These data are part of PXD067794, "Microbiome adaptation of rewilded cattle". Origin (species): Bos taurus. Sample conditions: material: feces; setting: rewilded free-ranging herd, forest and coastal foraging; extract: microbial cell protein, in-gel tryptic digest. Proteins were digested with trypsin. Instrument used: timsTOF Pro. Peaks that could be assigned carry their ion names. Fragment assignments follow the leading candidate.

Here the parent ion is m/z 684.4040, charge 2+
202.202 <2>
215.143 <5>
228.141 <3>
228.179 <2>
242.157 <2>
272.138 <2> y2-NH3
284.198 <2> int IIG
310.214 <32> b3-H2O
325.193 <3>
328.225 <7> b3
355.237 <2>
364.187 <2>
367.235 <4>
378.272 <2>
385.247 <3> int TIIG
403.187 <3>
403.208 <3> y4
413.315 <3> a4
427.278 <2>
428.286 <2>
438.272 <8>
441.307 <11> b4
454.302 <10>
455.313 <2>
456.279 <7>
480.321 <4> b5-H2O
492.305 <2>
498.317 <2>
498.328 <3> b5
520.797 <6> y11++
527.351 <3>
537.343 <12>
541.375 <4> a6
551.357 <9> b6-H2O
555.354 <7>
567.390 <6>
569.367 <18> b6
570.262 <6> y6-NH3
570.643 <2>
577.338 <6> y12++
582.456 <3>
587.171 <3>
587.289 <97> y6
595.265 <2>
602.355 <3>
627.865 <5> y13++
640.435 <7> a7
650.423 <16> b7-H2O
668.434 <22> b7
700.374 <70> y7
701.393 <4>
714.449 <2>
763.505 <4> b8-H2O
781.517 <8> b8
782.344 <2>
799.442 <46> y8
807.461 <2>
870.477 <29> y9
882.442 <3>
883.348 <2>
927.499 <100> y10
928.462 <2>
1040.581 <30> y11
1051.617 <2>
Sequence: ITIIGAVLPSGGNR
Confidence in the match: very high, 99%
Formula: C60H106N18O18 | Mass error: +0.1 ppm | Share of listed intensity explained: 81% | Backbone bonds with an ion: 9 of 13 | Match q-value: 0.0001 | Species: Bos taurus